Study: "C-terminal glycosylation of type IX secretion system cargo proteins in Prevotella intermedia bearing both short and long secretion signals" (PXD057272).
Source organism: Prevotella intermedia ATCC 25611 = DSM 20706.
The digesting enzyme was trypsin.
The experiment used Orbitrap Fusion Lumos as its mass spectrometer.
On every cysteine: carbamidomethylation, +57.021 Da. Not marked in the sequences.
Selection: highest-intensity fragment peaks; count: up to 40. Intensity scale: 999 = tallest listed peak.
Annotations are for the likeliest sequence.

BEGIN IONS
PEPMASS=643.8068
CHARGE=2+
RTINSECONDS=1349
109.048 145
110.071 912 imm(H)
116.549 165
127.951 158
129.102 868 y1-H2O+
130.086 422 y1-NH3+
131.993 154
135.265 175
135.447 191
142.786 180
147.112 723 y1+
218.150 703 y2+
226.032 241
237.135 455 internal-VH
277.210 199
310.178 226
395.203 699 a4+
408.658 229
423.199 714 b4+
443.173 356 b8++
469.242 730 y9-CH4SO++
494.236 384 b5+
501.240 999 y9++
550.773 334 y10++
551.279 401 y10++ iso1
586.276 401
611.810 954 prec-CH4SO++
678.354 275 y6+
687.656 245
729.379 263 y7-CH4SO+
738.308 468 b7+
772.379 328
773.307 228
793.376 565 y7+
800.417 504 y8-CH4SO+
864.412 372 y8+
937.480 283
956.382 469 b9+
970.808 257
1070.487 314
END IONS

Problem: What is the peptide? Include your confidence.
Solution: ADVHAN[Deamidated]EM[Oxidation]ALAK (98%)

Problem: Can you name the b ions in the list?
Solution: b4, b5, b7, b8 and b9.

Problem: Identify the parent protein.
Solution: Efflux transporter outer membrane subunit (D2S45_00540, A0A3R8G7R4), residues 283 to 294; the same sequence is also encoded elsewhere (other genes: 13).

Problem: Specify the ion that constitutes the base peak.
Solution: The peak at m/z 501.240 is assigned to y9++, which represents the last 9 residues (HANEMALAK), charge 2+.